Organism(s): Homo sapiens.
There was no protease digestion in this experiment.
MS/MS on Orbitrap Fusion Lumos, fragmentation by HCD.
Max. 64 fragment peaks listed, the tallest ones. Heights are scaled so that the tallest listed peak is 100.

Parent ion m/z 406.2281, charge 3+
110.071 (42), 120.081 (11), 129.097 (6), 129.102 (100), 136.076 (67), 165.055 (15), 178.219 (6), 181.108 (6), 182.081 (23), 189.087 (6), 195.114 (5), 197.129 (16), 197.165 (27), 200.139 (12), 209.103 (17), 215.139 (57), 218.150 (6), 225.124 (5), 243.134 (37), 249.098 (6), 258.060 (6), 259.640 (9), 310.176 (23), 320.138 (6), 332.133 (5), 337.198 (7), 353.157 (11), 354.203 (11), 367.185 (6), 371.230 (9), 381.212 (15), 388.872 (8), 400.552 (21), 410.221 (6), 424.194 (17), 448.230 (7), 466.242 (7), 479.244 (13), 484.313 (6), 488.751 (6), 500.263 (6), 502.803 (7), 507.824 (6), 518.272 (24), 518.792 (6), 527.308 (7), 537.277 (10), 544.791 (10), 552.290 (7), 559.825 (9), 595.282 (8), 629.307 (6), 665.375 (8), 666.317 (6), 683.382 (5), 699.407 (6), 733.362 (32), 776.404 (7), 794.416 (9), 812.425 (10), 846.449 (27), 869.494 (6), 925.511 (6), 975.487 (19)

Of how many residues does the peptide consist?
Length: 10 residues.

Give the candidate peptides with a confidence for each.
1) KIEISQHAKY (99%)

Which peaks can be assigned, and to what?
mz,ion
110.07,immonium H
136.08,immonium Y
181.11,internal-HA-CO
182.08,y1
200.14,internal-AK
209.10,internal-HA
215.14,internal-IE-CO
225.12,internal-IE-H2O
243.13,internal-IE
259.64,y4(2+)
310.18,y2
337.20,internal-HAK
353.16,internal-SQH
354.20,b3-NH3
367.19,y6(2+)
371.23,b3
381.21,y3
400.55,precursor-NH3(3+)
410.22,b7-NH3(2+)
424.19,internal-SQHA
466.24,internal-ISQH
479.24,y8-H2O(2+)
484.31,b4
500.26,y4-H2O
518.27,y4
544.79,y9(2+)
629.31,y5-NH3
699.41,b6
733.36,y6
846.45,y7
975.49,y8

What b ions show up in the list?
b3, b4 and b6.

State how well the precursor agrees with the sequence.
That is an error of +1.1 ppm, since the calculated m/z is 406.2277.

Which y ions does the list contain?
y1, y2, y3, y4, y6, y7, y8 and y9.

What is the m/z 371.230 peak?
The peak at m/z 371.230 is b3: the first 3 residues (KIE), charge 1+.